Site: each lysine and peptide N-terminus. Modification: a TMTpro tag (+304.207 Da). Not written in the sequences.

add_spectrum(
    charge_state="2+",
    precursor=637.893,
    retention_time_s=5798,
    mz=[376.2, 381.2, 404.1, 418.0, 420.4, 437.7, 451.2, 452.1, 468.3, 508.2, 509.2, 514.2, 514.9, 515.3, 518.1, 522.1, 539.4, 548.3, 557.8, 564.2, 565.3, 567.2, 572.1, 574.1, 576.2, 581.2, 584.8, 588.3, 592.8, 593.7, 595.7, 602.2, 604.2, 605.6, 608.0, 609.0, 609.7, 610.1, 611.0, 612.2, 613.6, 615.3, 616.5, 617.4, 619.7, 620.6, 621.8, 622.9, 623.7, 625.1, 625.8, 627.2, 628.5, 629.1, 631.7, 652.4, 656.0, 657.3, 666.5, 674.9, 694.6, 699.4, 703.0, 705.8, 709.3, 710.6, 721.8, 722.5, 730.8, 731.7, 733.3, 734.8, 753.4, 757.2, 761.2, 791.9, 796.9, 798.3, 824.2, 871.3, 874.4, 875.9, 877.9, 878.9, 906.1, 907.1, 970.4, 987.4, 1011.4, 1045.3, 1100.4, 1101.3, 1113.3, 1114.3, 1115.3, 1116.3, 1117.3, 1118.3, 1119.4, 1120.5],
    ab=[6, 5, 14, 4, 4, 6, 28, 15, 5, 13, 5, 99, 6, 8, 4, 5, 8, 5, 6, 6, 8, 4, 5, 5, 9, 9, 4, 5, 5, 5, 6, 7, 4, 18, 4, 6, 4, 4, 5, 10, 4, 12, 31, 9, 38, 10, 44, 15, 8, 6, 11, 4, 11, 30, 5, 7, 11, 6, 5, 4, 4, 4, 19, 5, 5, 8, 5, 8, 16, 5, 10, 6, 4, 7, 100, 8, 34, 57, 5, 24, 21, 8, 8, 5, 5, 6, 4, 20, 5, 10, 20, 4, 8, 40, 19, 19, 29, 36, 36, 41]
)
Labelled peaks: 376.2 -> a1 | 404.1 -> b1 | 514.2 -> y4 | 518.1 -> b2 | 612.2 -> y5-NH3 | 757.2 -> y6 | 761.2 -> b4 | 871.3 -> y7 | 874.4 -> b5 | 970.4 -> b6-NH3 | 987.4 -> b6 | 1100.4 -> b7 | 1101.3 -> b7+i
Hits:
#1 VNQDLIIR - 0.98
Modified residues: only the fixed ones
Elemental formula: C50[13C]7H100N14[15N]2O16
Share of listed intensity explained: 25%
Bond coverage: 6 of 7
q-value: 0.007
Precursor neutral mass: 1273.771 Da

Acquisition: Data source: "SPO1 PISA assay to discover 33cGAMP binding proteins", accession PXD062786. Sample source (organism): Bacillus phage SPO1. The sample: material: phage-infected cell lysate; extract: soluble protein after heat treatment (PISA); multiplexed conditions: buffer control, 3′3′-cGAMP 200 µM, 3′3′-cGG 200 µM; heat gradient 48–58 °C. The digest was prepared with trypsin. Setup: Orbitrap Eclipse, CID. Expect fragment mass errors of up to 0.5 m/z.